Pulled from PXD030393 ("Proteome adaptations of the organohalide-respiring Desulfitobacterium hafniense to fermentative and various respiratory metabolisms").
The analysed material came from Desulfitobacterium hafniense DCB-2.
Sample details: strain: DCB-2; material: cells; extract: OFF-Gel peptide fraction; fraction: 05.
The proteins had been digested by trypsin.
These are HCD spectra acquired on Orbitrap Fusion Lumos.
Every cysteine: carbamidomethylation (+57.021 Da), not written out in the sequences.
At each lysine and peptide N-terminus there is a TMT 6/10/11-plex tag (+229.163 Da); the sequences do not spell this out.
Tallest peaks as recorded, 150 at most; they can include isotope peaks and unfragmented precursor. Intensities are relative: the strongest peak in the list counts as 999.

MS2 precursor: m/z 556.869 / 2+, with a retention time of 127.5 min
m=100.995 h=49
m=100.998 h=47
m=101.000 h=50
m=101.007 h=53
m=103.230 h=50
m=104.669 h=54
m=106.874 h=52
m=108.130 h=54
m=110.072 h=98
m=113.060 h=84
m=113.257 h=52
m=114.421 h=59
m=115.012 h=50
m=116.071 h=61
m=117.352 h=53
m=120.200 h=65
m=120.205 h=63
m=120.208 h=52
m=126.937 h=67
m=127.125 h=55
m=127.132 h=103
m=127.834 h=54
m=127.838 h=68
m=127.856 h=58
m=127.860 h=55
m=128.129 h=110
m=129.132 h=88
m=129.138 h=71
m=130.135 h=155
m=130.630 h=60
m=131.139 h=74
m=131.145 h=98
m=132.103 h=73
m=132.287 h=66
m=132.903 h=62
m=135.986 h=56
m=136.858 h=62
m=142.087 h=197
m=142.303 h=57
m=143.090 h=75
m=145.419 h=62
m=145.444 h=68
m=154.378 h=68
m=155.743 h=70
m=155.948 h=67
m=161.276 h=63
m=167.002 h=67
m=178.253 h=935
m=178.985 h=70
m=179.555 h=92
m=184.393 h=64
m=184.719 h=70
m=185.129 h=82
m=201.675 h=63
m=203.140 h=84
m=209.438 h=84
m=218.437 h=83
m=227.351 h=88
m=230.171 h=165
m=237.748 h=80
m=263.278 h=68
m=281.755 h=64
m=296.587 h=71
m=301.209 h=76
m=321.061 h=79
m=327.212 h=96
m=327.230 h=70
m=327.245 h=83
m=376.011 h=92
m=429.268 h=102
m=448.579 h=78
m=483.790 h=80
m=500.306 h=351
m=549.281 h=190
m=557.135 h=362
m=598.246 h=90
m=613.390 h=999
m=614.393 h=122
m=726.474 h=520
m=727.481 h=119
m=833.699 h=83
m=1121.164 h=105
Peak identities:
| m/z | ion |
|---|---|
| 127.125 | reporter ion |
| 127.132 | reporter ion |
| 128.129 | reporter ion |
| 129.132 | reporter ion |
| 129.138 | reporter ion |
| 130.135 | reporter ion |
| 131.139 | reporter ion |
| 131.145 | reporter ion |
| 132.103 | y1 |
| 185.129 | y2-H2O |
| 203.140 | y2 |
| 230.171 | intact tag |
| 301.209 | b1 |
| 429.268 | b3 |
| 500.306 | b4 |
| 613.390 | b5 |
| 614.393 | b5 iso1 |
| 726.474 | b6 |
| 727.481 | b6 iso1 |
Plausible peptides: {"AGAALILAAL": "99%"}
Modifications: only the fixed ones; Elemental formula: C49[13C]4H94N11[15N]O13; Monoisotopic mass: 1111.7168 Da; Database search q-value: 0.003; Protein match: UDP-N-acetylglucosamine 1-carboxyvinyltransferase (murA, B8FZ31); Protein positions: 371-380; Species: Desulfitobacterium hafniense; Observed mass: 1111.723 Da; Peptide ends: one end was not made by the enzyme; Order taken from the database: G2-A3, L7-A8